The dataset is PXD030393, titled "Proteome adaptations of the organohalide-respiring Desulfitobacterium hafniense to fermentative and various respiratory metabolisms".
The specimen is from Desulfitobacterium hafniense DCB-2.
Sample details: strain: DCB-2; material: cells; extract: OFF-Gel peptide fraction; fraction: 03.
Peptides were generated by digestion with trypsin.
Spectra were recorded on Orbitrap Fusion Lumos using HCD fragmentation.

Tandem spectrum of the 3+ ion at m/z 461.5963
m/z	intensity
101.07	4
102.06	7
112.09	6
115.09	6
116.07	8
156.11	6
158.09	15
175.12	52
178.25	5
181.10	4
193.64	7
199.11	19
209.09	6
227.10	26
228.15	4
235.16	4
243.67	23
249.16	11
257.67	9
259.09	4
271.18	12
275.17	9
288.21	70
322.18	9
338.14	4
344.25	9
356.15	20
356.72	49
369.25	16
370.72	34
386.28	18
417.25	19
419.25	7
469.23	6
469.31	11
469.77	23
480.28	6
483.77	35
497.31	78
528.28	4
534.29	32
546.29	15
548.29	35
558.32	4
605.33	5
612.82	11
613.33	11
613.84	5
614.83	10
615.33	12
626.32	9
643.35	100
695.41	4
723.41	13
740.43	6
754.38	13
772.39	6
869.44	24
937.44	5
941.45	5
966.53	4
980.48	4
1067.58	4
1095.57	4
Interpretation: [TMT6plex]-RQPEPEELR (prob. 99%)
PTMs: a TMT 6/10/11-plex tag on the N-terminus
Elemental formula: C56[13C]4H100N17[15N]O19
Calculated monoisotopic mass: 1381.7517 Da
Precursor mass error: +11.1 ppm
Share of listed intensity explained: 72%
Bond coverage: 8 of 8
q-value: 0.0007
Protein's organism: Desulfitobacterium hafniense
Neutral mass: 1381.767 Da
Annotation: imm Q at 101.07, imm E at 102.06, imm R-NH3 at 112.09, y1-NH3 at 158.09, y1 at 175.12, b1++ at 193.64, internal PE-CO at 199.11, internal PE-H2O at 209.09, internal PE at 227.10, b2-NH3++ at 249.16, b2++ at 257.67, internal EE at 259.09, y2-NH3 at 271.18, y2 at 288.21, y5++ at 322.18, internal EPE-H2O at 338.14, internal EPE at 356.15, b4++ at 370.72, b1 at 386.28, y3 at 417.25, b5++ at 419.25, internal PEEL at 469.23, b6++ at 483.77, b2-NH3 at 497.31, y4-H2O at 528.28, y4 at 546.29, b7++ at 548.29, y5-NH3 at 626.32, y5 at 643.35, b4-NH3 at 723.41, b4 at 740.43, y6-H2O at 754.38, y6 at 772.39, y7 at 869.44, b6 at 966.53, y8-NH3 at 980.48, a7 at 1067.58, b7 at 1095.57